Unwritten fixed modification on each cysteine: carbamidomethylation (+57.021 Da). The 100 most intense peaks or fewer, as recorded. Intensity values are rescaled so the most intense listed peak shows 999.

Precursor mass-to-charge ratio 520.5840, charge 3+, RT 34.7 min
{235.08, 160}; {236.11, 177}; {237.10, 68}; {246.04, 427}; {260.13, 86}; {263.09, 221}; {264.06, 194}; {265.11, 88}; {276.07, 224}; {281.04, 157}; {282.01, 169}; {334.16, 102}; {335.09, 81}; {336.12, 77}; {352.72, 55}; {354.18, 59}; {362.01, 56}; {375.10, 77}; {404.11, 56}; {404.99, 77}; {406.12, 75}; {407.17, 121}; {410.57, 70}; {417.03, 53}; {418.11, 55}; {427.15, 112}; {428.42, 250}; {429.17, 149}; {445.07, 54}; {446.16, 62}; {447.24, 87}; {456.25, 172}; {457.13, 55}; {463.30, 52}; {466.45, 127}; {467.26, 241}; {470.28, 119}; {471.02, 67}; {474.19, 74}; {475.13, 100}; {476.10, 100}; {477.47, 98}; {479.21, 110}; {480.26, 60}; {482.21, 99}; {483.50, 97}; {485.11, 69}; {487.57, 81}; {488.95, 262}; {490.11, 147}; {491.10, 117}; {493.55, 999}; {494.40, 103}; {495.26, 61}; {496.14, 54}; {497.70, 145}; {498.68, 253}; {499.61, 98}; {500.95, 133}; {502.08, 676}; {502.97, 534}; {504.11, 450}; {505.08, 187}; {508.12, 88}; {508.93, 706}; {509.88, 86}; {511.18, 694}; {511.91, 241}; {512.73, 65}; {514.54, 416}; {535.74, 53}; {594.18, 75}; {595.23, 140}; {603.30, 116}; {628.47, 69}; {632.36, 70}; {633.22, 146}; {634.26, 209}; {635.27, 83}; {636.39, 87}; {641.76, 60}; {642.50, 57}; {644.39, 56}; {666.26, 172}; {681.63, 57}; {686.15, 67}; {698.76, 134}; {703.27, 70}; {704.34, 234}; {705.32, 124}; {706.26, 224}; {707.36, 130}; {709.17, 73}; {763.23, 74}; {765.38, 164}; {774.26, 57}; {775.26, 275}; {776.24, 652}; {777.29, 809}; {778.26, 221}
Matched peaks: 260.13 [y2 +LK] | 603.30 [y5 +LTE] | 704.34 [y6 +T] | 352.72 [y6^2+] | 483.50 [y8^2+ +NM[+15.9949]] | 595.23 [b5] | 709.17 [b6 +N] | 479.21 [b8^2+ +M[+15.9949]T] | 535.74 [b9^2+ +L] | 514.54 [p-H2O^3+] | 705.32 [y6 13C]
Candidate: HAEQENM[+15.9949]TLTELK - very likely, 95%
PTMs: oxidation on M7
Precursor error: +0.3 ppm
Matched intensity: 9%
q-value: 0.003
Residues the ladder does not order: H1-E5, T10-E11, L12-K13

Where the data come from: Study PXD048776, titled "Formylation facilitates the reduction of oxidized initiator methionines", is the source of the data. Source organism: Escherichia coli. The sample: method: C18 nanoLC, Orbitrap Fusion Lumos, positive mode, DDA CID. The proteins were cleaved with trypsin. Fragmentation used: CID. Fragment masses are of low resolution, good to about 0.5 m/z.